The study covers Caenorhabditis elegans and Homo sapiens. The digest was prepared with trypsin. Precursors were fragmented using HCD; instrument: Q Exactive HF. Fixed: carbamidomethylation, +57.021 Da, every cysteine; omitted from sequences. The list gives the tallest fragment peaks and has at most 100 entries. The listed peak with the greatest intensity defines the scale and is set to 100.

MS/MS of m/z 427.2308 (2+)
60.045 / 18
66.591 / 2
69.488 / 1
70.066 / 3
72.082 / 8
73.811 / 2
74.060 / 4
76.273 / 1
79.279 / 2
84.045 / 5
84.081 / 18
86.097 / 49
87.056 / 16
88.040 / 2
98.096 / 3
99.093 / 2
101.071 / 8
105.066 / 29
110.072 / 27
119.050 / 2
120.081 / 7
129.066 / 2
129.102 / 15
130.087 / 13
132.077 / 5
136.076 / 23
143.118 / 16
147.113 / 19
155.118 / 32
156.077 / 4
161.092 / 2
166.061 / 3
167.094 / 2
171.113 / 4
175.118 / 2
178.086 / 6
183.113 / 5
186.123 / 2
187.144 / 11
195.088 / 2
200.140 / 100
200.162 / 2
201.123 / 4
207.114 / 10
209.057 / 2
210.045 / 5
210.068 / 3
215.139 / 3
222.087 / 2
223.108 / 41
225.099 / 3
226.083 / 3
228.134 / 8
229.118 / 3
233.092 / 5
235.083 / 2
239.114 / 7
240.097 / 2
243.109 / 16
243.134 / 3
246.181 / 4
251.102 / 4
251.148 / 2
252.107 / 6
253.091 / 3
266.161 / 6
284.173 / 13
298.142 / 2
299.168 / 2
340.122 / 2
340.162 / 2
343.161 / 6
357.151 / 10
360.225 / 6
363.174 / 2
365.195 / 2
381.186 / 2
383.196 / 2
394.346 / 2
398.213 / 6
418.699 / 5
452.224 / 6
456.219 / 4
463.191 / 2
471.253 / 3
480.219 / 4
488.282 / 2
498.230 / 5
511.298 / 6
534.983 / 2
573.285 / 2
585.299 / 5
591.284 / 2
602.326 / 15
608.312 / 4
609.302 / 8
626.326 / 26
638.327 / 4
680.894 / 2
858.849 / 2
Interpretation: NLDNIHK
ID confidence: 70%
Neutral mass: 852.447 Da
Peak assignments: 200.140 a2 | 86.097 immonium L/I | 110.072 immonium H | 626.326 y5 | 147.113 y1 | 84.081 immonium K-NH3 | 87.056 a1 | 129.102 y1-H2O | 284.173 y2 | 130.087 y1-NH3 | 609.302 y5-NH3 | 228.134 b2 | 511.298 y4 | 266.161 y2-H2O | 343.161 b3 | 480.219 int(DNIH) | 608.312 y5-H2O | 365.195 int(NIH) | 88.040 immonium D